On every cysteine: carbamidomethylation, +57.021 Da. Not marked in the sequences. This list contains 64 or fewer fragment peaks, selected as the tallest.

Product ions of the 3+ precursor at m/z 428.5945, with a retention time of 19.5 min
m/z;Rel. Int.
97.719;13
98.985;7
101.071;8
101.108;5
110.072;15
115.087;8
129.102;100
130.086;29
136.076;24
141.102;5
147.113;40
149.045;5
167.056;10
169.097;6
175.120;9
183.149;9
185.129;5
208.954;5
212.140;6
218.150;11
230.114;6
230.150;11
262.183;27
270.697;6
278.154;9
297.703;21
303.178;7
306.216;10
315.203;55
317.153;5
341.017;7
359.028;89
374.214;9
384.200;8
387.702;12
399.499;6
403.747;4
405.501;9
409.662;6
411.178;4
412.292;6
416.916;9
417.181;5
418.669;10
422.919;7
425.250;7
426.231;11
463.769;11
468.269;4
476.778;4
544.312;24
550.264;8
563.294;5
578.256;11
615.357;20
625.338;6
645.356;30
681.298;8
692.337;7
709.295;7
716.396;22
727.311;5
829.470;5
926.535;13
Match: KTKPLATTQPAK (99%)
Modified residues: none | Monoisotopic mass: 1282.7609 Da | Error: +0.6 ppm | Share of listed intensity explained: 46% | Bond coverage: 9 of 11 | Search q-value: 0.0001 | Protein: Microtubule-associated protein 4 (MAP4, P27816) | Location: 700-711 | Precursor neutral mass: 1282.762 Da | Order taken from the database: K1-T2, T8-Q9
Fragment assignments:
- Imm-Q, 101.071
- a1+, 101.108
- y1-H2O+, 129.102
- y1-NH3+, 130.086
- y1+, 147.113
- b2-H2O+, 212.140
- y2+, 218.150
- b2+, 230.150
- y3+, 315.203
- parent-NH3+++, 422.919
- y4-H2O+, 425.250
- y4-NH3+, 426.231
- y9++, 463.769
- b9-NH3++, 476.778
- y5+, 544.312
- y6+, 645.356
- y7+, 716.396
- y8+, 829.470
- y9+, 926.535

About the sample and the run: Species sampled: Homo sapiens. The protein sample was treated with trypsin for digestion. Mass spectrometer: Q Exactive. Fragmentation method: HCD.